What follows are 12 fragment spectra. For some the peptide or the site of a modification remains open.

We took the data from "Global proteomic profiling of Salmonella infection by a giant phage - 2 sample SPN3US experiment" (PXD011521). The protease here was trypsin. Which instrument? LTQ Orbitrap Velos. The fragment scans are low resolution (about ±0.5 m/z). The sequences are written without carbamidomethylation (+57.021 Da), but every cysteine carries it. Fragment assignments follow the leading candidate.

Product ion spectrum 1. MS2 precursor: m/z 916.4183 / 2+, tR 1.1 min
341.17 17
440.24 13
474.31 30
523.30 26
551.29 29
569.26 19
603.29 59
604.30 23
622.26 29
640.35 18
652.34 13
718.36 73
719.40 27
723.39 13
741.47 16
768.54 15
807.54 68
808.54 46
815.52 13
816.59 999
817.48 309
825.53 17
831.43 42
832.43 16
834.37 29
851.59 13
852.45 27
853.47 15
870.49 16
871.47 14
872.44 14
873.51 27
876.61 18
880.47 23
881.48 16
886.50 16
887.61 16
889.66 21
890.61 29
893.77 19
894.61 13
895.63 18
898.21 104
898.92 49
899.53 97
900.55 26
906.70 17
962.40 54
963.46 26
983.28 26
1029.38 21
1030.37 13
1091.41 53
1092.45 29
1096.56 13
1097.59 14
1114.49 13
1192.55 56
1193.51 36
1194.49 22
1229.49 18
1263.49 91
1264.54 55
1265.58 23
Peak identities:
m/z 474.31: y4
m/z 551.29: b6-H2O
m/z 603.29: y5
m/z 604.30: y5 isotope
m/z 622.26: b7-H2O
m/z 718.36: y6
m/z 719.40: y6 isotope
m/z 816.59: y15^2+
m/z 831.43: y7
m/z 832.43: y7 isotope
m/z 852.45: b9-H2O
m/z 853.47: b9-H2O isotope
m/z 962.40: y8
m/z 963.46: y8 isotope
m/z 1091.41: y9
m/z 1092.45: y9 isotope
m/z 1192.55: y10
m/z 1193.51: y10 isotope
m/z 1263.49: y11
m/z 1264.54: y11 isotope
Candidate: EAPN[Deamidated]GVATEMLDEGLER
Assignment confidence: fairly confident
Mass error: -4.6 ppm; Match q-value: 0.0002

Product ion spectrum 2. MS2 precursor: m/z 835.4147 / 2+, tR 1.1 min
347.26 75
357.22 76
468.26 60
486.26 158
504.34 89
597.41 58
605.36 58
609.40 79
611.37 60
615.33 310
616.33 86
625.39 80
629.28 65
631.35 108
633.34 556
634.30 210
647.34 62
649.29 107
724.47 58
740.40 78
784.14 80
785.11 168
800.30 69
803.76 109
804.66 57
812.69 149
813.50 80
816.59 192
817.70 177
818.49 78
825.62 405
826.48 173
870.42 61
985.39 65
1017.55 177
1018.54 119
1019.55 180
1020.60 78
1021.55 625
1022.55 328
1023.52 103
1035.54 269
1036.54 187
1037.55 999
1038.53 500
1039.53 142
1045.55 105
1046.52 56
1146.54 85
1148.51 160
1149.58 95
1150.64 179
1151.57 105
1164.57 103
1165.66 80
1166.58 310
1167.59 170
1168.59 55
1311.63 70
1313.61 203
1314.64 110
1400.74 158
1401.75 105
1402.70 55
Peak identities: none made
Candidate: unidentified

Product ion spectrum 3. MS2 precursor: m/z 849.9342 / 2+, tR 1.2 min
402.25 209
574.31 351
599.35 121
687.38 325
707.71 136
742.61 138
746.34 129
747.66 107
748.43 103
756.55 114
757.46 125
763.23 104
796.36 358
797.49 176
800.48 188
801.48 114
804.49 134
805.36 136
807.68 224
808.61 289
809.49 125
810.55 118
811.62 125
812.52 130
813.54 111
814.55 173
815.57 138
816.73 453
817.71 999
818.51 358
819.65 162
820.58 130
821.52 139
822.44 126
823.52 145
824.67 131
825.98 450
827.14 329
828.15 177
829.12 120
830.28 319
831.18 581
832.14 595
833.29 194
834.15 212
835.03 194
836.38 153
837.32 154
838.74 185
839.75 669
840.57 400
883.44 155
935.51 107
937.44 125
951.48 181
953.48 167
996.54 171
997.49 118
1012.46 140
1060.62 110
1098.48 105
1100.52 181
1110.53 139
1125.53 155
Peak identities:
m/z 402.25: y4
m/z 574.31: y6
m/z 599.35: b6
m/z 687.38: y7
m/z 746.34: b7
m/z 757.46: y14^2+
m/z 800.48: y8
m/z 801.48: y8 isotope
m/z 814.55: y15^2+
m/z 935.51: y9-H2O
m/z 953.48: y9
m/z 1012.46: b9
m/z 1100.52: y10
m/z 1125.53: b10
Candidate: ANVSQVM[Oxidation]H[Oxidation]IIGDVAGR
Assignment confidence: leaning

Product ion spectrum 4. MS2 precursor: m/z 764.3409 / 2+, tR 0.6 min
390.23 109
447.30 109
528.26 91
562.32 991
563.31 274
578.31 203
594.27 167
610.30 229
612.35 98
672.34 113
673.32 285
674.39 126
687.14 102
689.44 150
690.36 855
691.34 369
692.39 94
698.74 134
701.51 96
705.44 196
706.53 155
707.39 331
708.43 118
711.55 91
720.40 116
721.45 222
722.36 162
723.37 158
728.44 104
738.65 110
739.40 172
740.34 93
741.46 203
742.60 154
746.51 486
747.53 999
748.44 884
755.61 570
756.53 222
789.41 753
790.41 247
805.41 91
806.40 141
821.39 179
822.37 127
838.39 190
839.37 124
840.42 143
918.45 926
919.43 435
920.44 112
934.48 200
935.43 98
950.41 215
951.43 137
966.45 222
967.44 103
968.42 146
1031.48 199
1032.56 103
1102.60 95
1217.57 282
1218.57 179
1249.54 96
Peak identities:
m/z 672.34: y6-NH3
m/z 689.44: y6
m/z 690.36: y13^2+
m/z 746.51: y7
m/z 821.39: b8-NH3
m/z 838.39: b8
m/z 839.37: b8 isotope
m/z 934.48: b9-NH3
m/z 935.43: b9-NH3 isotope
Candidate: M[Oxidation]AGYNIDGLNDAEK picked at isotope +1
Assignment confidence: tentative

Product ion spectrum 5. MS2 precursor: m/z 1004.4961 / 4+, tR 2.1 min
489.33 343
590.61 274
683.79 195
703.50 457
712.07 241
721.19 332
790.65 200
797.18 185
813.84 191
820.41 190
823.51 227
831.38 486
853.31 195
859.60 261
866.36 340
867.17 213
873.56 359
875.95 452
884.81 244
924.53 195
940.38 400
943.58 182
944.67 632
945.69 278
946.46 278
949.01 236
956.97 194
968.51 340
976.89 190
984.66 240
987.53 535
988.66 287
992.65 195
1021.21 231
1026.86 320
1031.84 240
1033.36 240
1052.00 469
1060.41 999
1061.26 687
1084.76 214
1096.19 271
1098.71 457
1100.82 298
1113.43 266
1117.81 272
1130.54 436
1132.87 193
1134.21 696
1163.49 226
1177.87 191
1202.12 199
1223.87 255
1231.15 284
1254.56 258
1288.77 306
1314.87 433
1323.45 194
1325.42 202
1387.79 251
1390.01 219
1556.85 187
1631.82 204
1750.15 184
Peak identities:
m/z 489.33: y5
m/z 703.50: y7
m/z 831.38: y8 or y16^2+
m/z 944.67: y9
m/z 945.69: y9 isotope
m/z 949.01: b19^2+
m/z 1060.41: y20^2+
m/z 1100.82: y11
m/z 1130.54: b12
m/z 1288.77: b14
m/z 1314.87: y24^2+
m/z 1387.79: b15
m/z 1631.82: b17-NH3
Candidate: GGVLAN[Deamidated]GLNSFVSAVFNTFPNSCFGQNNGVIQLTGVASR
Assignment confidence: leaning
Runners-up: GGVLANGLN[Deamidated]SFVSAVFNTFPNSCFGQNNGVIQLTGVASR (doubtful)

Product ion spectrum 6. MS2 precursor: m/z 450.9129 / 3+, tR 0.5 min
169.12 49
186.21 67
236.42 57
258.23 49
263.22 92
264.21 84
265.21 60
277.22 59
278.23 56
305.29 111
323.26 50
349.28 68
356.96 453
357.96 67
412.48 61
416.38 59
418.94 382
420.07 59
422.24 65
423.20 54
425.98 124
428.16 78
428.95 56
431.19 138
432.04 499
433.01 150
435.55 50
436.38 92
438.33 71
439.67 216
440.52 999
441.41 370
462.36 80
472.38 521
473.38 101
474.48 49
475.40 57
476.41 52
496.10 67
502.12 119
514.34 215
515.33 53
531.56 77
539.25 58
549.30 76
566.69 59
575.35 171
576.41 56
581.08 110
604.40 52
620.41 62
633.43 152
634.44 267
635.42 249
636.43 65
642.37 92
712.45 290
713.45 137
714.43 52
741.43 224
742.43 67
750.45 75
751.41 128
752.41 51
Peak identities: none made
Candidate: no reliable match

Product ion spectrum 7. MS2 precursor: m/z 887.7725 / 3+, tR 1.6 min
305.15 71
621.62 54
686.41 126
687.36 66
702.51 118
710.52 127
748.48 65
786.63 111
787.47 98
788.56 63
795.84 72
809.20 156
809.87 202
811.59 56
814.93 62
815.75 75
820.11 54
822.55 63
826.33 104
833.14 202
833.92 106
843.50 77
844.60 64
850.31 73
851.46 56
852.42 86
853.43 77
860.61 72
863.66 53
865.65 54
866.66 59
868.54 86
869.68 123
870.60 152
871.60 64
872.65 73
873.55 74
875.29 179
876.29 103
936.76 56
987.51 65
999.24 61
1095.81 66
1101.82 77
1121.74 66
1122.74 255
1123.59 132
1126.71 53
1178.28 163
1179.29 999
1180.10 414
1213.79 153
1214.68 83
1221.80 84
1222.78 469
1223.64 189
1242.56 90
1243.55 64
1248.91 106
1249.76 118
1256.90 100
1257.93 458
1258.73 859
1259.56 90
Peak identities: none made
Candidate: no reliable match

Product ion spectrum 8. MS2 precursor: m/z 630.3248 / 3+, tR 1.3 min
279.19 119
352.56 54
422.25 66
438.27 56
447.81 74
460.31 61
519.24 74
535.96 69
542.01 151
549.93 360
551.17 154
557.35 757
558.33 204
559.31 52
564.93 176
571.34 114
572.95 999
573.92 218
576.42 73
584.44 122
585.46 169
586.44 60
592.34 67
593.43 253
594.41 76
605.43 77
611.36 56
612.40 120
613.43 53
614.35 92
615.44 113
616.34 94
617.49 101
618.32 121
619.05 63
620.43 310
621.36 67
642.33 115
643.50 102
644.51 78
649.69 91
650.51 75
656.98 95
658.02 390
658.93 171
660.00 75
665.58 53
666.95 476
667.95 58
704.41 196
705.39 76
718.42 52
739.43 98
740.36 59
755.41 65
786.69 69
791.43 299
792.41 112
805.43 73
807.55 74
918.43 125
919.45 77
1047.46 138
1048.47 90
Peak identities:
m/z 279.19: y5^2+
m/z 447.81: b7^2+
m/z 460.31: y4
m/z 549.93: b9^2+
m/z 557.35: y5
m/z 558.33: y5 isotope
m/z 584.44: b10-H2O^2+
m/z 593.43: b10^2+
m/z 605.43: y11^2+
m/z 658.02: b11-H2O^2+
m/z 666.95: b11^2+
m/z 704.41: y6
m/z 705.39: y6 isotope
m/z 718.42: y13^2+
m/z 791.43: y7
m/z 792.41: y7 isotope
m/z 807.55: b14^2+
Candidate: YH[Oxidation]HLLVDGFSFPAITR
Assignment confidence: tentative
Runners-up: YHH[Oxidation]LLVDGFSFPAITR (doubtful)

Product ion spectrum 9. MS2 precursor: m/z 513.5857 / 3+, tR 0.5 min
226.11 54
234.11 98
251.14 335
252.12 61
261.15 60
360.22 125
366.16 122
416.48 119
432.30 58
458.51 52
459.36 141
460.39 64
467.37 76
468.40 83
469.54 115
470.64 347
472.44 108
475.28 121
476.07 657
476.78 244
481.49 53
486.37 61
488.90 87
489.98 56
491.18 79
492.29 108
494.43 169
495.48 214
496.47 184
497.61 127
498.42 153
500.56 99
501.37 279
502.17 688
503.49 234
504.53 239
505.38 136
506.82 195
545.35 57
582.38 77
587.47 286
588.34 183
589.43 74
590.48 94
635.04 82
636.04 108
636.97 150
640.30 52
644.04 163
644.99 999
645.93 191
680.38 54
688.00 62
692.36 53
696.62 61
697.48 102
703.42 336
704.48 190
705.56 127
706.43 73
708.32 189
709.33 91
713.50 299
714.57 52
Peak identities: none made
Candidate: unidentified

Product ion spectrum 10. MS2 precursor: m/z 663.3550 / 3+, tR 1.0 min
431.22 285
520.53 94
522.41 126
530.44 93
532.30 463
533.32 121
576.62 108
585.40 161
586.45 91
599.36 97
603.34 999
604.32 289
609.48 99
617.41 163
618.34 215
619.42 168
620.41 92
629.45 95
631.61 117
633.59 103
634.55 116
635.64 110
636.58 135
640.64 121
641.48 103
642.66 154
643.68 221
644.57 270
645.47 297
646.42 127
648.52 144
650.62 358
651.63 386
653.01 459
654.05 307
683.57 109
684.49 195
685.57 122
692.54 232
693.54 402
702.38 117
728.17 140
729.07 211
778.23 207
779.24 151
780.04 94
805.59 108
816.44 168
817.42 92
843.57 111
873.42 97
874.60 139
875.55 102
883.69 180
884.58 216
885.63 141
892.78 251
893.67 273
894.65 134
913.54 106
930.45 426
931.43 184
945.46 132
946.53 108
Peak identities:
m/z 431.22: y5
m/z 522.41: y12^2+
m/z 532.30: y6
m/z 533.32: y6 isotope
m/z 603.34: y7
m/z 604.32: y7 isotope
m/z 693.54: b13^2+
m/z 702.38: y8
m/z 729.07: b14^2+
m/z 816.44: y9
m/z 817.42: y9 isotope
m/z 843.57: b17^2+
m/z 873.42: y10
m/z 930.45: y11
m/z 931.43: y11 isotope
m/z 945.46: b8
Candidate: AKYP[Oxidation]DLQIIGGNVATGAGAR
Assignment confidence: leaning

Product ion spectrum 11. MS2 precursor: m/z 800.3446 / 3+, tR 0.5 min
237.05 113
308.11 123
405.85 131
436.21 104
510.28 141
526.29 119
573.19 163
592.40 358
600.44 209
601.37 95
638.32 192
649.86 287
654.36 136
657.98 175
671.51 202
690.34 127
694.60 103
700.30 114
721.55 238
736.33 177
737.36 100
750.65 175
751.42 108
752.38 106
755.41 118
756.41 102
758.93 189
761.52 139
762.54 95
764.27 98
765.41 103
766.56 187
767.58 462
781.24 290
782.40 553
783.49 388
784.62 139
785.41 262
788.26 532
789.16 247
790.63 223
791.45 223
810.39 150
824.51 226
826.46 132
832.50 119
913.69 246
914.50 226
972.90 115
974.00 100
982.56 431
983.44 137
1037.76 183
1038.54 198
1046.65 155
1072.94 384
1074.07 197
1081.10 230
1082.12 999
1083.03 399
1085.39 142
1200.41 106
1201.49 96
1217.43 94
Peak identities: none made
Candidate: no peptide assigned

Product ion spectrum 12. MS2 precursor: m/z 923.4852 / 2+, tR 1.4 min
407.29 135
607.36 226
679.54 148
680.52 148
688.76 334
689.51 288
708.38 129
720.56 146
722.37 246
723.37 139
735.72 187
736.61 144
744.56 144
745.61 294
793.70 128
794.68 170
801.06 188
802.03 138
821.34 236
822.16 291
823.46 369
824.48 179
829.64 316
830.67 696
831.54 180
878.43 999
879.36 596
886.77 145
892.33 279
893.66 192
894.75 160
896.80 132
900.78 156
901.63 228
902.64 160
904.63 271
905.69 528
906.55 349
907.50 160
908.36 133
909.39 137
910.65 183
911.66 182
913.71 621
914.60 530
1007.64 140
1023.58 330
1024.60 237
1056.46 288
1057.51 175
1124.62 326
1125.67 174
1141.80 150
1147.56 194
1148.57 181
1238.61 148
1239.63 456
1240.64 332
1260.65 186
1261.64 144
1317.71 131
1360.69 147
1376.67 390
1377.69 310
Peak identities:
m/z 407.29: y3
m/z 607.36: b6
m/z 688.76: y11^2+
m/z 722.37: b7
m/z 723.37: b7 isotope
m/z 745.61: y12^2+
m/z 823.46: b8
m/z 824.48: b8 isotope
m/z 830.67: y14^2+
m/z 910.65: y7
m/z 1023.58: y8
m/z 1024.60: y8 isotope
m/z 1124.62: y9
m/z 1125.67: y9 isotope
m/z 1239.63: y10
m/z 1240.64: y10 isotope
m/z 1376.67: y11
m/z 1377.69: y11 isotope
Candidate: ADAVLHDTP[Oxidation]NILYFIK
Assignment confidence: doubtful